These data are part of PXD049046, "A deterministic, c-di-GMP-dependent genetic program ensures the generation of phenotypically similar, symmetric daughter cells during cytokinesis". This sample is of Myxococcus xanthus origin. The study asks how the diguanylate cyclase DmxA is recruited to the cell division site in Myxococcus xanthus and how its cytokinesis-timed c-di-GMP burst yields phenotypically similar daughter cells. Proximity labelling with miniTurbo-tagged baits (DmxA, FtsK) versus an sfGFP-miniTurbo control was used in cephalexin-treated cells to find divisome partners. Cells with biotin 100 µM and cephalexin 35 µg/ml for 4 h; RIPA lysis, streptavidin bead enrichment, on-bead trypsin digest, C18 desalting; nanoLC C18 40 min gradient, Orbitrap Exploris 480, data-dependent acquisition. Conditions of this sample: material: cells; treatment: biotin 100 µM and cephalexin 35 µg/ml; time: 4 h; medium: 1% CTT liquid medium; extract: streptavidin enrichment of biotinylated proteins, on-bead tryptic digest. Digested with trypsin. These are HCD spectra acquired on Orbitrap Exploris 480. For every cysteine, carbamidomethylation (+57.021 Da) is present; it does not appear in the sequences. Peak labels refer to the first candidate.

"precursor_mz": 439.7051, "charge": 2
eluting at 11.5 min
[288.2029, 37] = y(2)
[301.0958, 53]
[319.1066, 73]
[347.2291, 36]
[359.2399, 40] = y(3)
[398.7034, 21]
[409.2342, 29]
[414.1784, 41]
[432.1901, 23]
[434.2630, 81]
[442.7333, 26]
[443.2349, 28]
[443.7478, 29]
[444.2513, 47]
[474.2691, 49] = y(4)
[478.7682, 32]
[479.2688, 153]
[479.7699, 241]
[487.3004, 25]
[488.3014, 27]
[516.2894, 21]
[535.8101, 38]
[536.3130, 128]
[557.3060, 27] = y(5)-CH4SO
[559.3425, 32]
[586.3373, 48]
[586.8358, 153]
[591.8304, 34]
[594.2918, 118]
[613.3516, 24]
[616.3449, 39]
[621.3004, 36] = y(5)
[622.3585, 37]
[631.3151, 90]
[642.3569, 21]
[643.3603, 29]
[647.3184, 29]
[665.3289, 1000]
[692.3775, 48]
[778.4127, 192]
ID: EQM[Oxidation]DALR (90%)
Modified residues: oxidation on M3 | Chemical formula: C34H59N11O14S | Calculated mass: 877.3964 Da | Intensity explained: 6% | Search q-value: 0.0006 | Neutral mass: 877.396 Da
Probable co-eluting peptide: VIACSLSK, 2+, precursor 439.24. Ions: 347.23: y(3); 434.26: y(4); 594.29: y(5); 665.33: y(6); 778.41: y(7)